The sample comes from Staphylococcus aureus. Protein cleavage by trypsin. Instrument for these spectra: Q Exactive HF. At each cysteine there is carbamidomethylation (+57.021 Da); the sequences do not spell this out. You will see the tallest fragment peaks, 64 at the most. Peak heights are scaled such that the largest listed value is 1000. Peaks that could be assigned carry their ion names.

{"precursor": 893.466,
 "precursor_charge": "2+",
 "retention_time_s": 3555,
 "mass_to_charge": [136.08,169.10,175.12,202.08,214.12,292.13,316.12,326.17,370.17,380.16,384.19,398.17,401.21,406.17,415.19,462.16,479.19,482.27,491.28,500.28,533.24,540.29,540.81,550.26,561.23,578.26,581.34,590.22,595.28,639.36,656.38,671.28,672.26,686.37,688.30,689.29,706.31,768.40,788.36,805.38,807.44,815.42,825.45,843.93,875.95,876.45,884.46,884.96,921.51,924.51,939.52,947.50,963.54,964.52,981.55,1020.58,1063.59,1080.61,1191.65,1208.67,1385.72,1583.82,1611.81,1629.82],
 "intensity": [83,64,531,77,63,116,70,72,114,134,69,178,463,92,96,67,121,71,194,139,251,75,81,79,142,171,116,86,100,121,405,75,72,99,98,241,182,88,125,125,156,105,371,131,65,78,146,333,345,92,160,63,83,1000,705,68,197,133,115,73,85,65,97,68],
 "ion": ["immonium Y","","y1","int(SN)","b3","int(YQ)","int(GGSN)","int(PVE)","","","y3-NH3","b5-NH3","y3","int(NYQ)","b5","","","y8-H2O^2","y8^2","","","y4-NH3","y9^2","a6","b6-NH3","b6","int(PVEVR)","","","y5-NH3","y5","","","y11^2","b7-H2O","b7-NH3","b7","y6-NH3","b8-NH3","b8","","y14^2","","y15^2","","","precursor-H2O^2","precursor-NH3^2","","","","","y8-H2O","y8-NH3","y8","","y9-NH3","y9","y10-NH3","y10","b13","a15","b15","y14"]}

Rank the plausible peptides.
VGGSNYQVPVEVRPER
Confidence in the match: 99%

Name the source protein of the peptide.
Small ribosomal subunit protein uS7 (rpsG, P66615), residues 80 to 95.